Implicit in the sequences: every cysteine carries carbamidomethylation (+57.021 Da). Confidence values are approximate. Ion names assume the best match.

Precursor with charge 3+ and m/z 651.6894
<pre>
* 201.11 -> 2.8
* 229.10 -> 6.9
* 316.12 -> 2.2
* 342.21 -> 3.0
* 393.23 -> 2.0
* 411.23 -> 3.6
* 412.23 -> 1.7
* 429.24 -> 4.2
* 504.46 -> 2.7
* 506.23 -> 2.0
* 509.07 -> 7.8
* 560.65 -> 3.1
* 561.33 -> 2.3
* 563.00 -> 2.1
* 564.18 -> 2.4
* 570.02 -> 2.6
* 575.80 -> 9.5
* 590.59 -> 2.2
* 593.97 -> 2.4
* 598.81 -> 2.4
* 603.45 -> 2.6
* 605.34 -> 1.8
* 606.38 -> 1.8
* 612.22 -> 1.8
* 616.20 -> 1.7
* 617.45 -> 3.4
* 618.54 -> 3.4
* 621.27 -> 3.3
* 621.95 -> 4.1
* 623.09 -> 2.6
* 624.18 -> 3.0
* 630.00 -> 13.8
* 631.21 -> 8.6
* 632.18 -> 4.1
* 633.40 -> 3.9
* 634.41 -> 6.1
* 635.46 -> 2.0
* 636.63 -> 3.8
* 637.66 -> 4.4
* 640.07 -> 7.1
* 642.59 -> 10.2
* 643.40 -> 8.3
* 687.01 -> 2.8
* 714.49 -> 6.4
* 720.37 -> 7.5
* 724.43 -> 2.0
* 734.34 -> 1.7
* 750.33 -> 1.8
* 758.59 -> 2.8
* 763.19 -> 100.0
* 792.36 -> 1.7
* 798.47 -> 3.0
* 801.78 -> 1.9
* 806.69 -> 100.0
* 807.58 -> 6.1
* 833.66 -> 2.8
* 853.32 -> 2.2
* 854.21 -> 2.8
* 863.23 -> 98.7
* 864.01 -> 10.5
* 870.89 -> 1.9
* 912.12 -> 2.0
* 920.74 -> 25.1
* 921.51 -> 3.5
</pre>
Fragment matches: {"y4": 506.23, "y6": 720.37, "y12++": 714.49, "y13++": 763.19, "y14++": 806.69, "y15++": 863.23, "y15+++": 575.80, "y16++": 920.74, "b2": 229.10, "b3": 342.21, "b4": 429.24, "b9++": 504.46, "b11++": 617.45, "b4-H2O": 411.23, "a2": 201.11}
Suggested sequence: IDISPPRVELLDVTEEK, almost certain, 99%
Modified residues: none; Calculated monoisotopic mass: 1952.0466 Da; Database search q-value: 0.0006; Source protein: Flagellar motor switch phosphatase FliY (fliY, P24073); Protein positions: 161-177; Protein's organism: Bacillus subtilis; Neutral mass: 1952.046 Da; Order not fixed by the main ion series: P6-E9, D12-V13, T14-K17

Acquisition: Organism of origin: Bacillus subtilis subsp. subtilis str. 168. Recorded for this sample: strain: 168 trp+; material: cells; extract: Lys-C digest; method: LTQ Orbitrap Elite, CID. Fragmentation was done with CID. Fragment tolerance: 0.5 m/z.